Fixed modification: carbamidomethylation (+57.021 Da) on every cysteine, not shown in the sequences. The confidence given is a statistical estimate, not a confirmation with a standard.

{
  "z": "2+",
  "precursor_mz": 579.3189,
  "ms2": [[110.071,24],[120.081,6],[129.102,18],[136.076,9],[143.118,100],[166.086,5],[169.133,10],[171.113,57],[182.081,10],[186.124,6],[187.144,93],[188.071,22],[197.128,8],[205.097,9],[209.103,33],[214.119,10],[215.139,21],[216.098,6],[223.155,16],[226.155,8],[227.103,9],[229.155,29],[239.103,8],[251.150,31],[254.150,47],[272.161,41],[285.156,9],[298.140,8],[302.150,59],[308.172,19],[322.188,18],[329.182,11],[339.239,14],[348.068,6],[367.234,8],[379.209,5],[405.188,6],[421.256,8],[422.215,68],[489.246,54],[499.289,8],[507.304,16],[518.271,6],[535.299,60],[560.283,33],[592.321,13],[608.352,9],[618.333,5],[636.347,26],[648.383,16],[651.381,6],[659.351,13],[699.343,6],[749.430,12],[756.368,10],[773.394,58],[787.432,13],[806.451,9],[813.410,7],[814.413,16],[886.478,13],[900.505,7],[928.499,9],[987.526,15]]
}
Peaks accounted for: 182.081 -> y1 +Y | 239.103 -> y2 +G | 489.246 -> y4 +HI | 560.283 -> y5 +A | 659.351 -> y6 +V | 773.394 -> y7 +N | 886.478 -> y8 +I | 987.526 -> y9 +T | 171.113 -> b2 +GI | 272.161 -> b3 +T | 499.289 -> b5 +IN | 806.451 -> b8 +VAH | 756.368 -> y7-NH3 | 254.150 -> b3-H2O | 367.234 -> b4-H2O | 651.381 -> b7-H2O | 143.118 -> a2 | 285.156 -> int(NVA) | 308.172 -> int(VAH) | 322.188 -> int(AHI) | 329.182 -> int(TIN) | 379.209 -> int(AHIG) | 421.256 -> int(VAHI) | 422.215 -> int(NVAH) | 110.071 -> immonium H | 136.076 -> immonium Y
Peptide matches:
#1 GITINVAHIGY - very high, 99%
Elemental formula: C53H84N14O15; Calculated monoisotopic mass: 1156.6241 Da; Error: -0.7 ppm; Explained intensity: 50%; Backbone bonds with an ion: 9 of 10; Source protein: protein-synthesizing GTPase (tufm-2, G5EDF5); Specificity: one end was not made by the enzyme

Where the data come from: Sample: Caenorhabditis elegans. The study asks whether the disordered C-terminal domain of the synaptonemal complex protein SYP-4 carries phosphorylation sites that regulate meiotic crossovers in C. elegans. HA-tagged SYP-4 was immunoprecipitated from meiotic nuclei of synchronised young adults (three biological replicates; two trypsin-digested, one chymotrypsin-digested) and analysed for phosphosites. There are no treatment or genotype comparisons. Sample conditions: strain: syp-4::ha(ie29); gfp::cosa-1(meIs8); genotype: HA-tagged SYP-4, GFP-tagged COSA-1; material: meiotic nuclei from germline; time: young adult (48 hours after L1); medium: peptone-enriched nematode growth medium with E. coli OP50; treatment: bait: anti-HA antibody (SYP-4::HA); extract: anti-HA immunoprecipitation, in-gel digestion. For digestion, chymotrypsin was used.